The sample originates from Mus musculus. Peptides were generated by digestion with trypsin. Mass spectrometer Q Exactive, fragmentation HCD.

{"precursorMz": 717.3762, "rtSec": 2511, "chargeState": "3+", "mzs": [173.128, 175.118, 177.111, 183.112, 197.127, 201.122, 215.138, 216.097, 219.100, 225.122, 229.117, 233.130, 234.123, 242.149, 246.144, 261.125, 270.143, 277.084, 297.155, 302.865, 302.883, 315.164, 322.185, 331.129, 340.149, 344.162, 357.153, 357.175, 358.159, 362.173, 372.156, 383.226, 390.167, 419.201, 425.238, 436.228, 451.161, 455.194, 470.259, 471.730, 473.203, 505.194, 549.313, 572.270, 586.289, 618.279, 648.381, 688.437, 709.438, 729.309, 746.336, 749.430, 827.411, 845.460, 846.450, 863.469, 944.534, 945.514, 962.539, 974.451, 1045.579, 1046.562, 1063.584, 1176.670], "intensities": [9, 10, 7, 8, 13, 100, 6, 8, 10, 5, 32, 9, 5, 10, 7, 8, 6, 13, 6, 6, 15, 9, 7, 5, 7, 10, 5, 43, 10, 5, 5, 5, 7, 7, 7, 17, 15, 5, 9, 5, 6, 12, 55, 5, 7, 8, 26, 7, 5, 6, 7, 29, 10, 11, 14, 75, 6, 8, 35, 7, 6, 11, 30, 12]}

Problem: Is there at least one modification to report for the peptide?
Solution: Yes: oxidation on M8.

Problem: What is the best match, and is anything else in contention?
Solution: DIQLDLEM[Oxidation]ITVNTVINFR - 99%

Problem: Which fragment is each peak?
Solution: y1 175.118 | int(IT-H2O) 197.127 | a2 201.122 | int(IT) 215.138 | int(NT) 216.097 | b2 229.117 | int(M[Oxidation]I-CO) 233.130 | int(IQ) 242.149 | int(M[Oxidation]I) 261.125 | int(EM[Oxidation]) 277.084 | int(TVN-H2O) 297.155 | int(TVN) 315.164 | y2 322.185 | b3-NH3 340.149 | int(M[Oxidation]IT-H2O) 344.162 | b3 357.175 | int(DLE) 358.159 | int(M[Oxidation]IT) 362.173 | int(LEM[Oxidation]-H2O) 372.156 | int(LEM[Oxidation]) 390.167 | y3-NH3 419.201 | y3 436.228 | b4 470.259 | int(DLEM[Oxidation]) 505.194 | y4 549.313 | y5 648.381 | y6 749.430 | b7 827.411 | y7-H2O 845.460 | y7-NH3 846.450 | y7 863.469 | y8-H2O 944.534 | y8-NH3 945.514 | y8 962.539 | b8 974.451 | y9-H2O 1045.579 | y9-NH3 1046.562 | y9 1063.584 | y10 1176.670